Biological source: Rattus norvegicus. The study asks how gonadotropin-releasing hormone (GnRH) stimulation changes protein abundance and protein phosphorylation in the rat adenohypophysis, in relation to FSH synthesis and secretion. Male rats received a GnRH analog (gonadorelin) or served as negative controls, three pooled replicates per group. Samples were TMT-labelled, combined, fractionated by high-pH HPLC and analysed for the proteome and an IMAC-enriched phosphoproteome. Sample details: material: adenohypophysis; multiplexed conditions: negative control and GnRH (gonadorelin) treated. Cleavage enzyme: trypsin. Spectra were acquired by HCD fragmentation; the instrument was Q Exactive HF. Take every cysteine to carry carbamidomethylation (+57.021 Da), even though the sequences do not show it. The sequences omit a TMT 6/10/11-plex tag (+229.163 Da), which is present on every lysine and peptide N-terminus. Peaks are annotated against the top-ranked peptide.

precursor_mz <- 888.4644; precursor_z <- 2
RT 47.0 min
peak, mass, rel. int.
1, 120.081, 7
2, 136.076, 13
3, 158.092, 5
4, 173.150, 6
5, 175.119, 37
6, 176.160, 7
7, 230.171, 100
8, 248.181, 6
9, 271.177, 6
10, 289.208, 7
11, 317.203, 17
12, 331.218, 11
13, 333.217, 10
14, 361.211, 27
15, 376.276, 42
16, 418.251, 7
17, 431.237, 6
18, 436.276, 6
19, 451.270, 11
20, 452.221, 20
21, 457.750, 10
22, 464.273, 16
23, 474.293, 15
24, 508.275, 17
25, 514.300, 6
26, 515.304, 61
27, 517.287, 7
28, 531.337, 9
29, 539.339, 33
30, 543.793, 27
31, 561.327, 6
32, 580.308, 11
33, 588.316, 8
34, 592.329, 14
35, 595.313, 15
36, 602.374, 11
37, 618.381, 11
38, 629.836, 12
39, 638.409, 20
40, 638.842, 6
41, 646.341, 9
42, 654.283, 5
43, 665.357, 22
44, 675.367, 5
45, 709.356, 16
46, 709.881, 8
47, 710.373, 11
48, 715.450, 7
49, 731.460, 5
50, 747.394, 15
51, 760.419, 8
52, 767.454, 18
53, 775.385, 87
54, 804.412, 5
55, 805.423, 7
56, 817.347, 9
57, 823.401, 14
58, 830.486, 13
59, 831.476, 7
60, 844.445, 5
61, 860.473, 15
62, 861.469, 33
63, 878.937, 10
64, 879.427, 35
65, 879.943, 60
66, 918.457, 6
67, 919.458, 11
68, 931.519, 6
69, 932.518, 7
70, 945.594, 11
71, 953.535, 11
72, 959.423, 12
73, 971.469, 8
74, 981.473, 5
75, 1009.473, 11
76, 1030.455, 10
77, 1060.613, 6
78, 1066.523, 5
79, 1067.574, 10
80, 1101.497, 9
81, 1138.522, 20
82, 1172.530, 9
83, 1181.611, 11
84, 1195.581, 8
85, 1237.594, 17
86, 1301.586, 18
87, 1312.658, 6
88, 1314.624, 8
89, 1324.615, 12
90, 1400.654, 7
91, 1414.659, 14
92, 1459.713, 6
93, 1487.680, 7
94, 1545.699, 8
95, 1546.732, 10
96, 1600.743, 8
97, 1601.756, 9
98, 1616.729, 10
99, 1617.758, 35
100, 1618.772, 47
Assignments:
120.081  imm. F
136.076  imm. Y
230.171  intact tag
289.208  a_1
317.203  b_1
376.276  y_1
436.276  a_2
464.273  b_2
539.339  y_2
595.313  b_3
638.409  y_3
709.356  b_4
767.454  y_4
823.401  b_5
879.943  parent-NH3 2+
953.535  y_5
1009.473  b_6
1067.574  y_6
1138.522  b_7
1181.611  y_7
1237.594  b_8
1312.658  y_8
1400.654  b_9
1459.713  y_9
ID: SFMNNWEVYK
Confidence in the match: 99%
PTMs: only the fixed ones
Calculated mass: 1774.9118 Da
Error: +1.4 ppm
Matched intensity: 32%
Bonds covered: 9 of 9
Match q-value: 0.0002
Observed mass: 1774.914 Da
Residues whose order the peaks leave open: none
Probably mixed in: TSIAIDTIINQK/2 at m/z 888.04, with b_2 418.251, b_3 531.337, b_4 602.374, y_3 618.381, y_4 731.460, b_6 830.486, y_6 945.594